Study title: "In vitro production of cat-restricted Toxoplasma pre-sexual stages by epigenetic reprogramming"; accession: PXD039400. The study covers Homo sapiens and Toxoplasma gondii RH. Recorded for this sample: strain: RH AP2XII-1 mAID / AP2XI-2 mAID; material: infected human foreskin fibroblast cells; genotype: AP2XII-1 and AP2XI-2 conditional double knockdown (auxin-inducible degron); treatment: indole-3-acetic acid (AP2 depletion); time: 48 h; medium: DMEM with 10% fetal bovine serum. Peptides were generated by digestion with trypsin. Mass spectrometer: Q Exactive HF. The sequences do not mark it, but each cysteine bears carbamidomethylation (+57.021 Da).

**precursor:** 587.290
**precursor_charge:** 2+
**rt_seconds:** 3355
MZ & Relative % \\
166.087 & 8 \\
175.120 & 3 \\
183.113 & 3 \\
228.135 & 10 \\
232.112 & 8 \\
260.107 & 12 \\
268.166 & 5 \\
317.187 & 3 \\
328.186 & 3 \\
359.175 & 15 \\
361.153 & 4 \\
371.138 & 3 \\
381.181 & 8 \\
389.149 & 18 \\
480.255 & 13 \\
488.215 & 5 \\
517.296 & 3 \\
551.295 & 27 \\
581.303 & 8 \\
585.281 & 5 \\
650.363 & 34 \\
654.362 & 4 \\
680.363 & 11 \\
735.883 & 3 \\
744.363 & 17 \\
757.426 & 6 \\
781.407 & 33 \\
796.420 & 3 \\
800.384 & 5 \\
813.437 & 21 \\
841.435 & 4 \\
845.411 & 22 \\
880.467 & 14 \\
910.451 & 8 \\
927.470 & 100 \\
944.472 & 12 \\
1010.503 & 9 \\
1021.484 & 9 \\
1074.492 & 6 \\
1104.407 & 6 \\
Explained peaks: y1+ = 175.120 | b2-CH4SO+ = 183.113 | y3+ = 317.187 | b3+ = 361.153 | y4+ = 480.255 | y5+ = 551.295 | y6+ = 650.363 | y7+ = 813.437 | y8-NH3+ = 910.451 | y8+ = 927.470 | y9-CH4SO+ = 1010.503 | y9+ = 1074.492
Interpretation: VM(ox)NYVAYAAR, 0.99
Mods: oxidation on M2
Intensity explained: 47%
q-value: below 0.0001
From protein: Alba 1 (BN1205_052050, B9PYK5)
Residues whose order the peaks leave open: none